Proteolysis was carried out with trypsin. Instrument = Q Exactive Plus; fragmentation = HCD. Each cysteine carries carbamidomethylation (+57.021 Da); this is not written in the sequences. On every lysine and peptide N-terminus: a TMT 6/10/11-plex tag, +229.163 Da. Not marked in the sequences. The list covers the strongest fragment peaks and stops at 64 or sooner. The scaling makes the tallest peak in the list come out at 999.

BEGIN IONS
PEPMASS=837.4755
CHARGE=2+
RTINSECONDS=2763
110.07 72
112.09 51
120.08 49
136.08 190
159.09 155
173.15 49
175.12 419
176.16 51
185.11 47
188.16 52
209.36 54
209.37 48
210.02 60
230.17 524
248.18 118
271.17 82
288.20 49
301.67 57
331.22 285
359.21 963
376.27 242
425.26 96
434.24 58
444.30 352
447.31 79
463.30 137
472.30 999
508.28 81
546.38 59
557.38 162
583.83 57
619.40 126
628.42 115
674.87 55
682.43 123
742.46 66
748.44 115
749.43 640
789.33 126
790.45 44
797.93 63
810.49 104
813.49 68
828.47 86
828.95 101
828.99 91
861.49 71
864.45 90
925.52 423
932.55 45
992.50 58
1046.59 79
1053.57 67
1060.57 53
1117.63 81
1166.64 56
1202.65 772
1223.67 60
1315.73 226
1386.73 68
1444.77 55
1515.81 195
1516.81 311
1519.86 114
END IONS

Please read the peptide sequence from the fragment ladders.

Neutral mass 1672.936 Da (precursor m/z 837.4755, 2+).

y ions, from the C-terminus, starting at water plus a proton (19.018):
y1 175.12: +156.10 = R
y2 288.20: +113.08 = L/I
y4 508.28: +220.08 = a gap that fits G + Y (order open)
y6 749.43: +241.15 = a gap that fits L/I + Q (order open)
y7 864.45: +115.02 = D
y(n) 1202.65: +338.20 = an unread stretch
y(n) 1315.73: +113.08 = L/I
What is left from the last y ion to MH+: 358.21 = E with the terminal +229.16

b series from the N-terminal end, starting value H+ (1.007):
b1 359.21: +358.20 = E with the terminal +229.16
b2 472.30: +113.09 = L/I
b4 682.43: +210.13 = a gap that fits L/I + P (order open)
b5 810.49: +128.06 = Q
b6 925.52: +115.03 = D
b7 1053.57: +128.05 = Q
b9 1223.67: +170.10 = a gap that fits A + V, or G + L/I (order open)
b10 1386.73: +163.06 = Y
Whole peptide (MH+, less water) minus the last b ion: 269.20 = a gap that fits L/I + R (order open)

Between the cleavages of b 1053.57 and y 508.28, by the precursor mass: 113.10 = L/I
Between the cleavages of b 1223.67 and y 508.28, by the precursor mass: 57.00 = G

Reading, N- to C-terminus: EL[gap 210.13]QDQLGYLR (unresolved stretches are given as masses). L = Leu or Ile.

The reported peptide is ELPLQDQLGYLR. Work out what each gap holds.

PL weighs 210.137, for the gap of 210.13.
Its calculated mass is 1672.935 Da, and the precursor gives 1672.936.

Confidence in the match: 99%
Peak identities: {"112.09": "R-NH3 immonium", "136.08": "Y immonium", "175.12": "y1", "230.17": "tag ion", "271.17": "y2-NH3", "288.20": "y2", "331.22": "a1", "359.21": "b1", "434.24": "y3-NH3", "444.30": "a2", "472.30": "b2", "508.28": "y4", "682.43": "b4", "749.43": "y6", "810.49": "b5", "828.47": "parent-H2O(2+)", "864.45": "y7", "925.52": "b6", "1053.57": "b7", "1202.65": "y10", "1223.67": "b9", "1315.73": "y11", "1386.73": "b10"}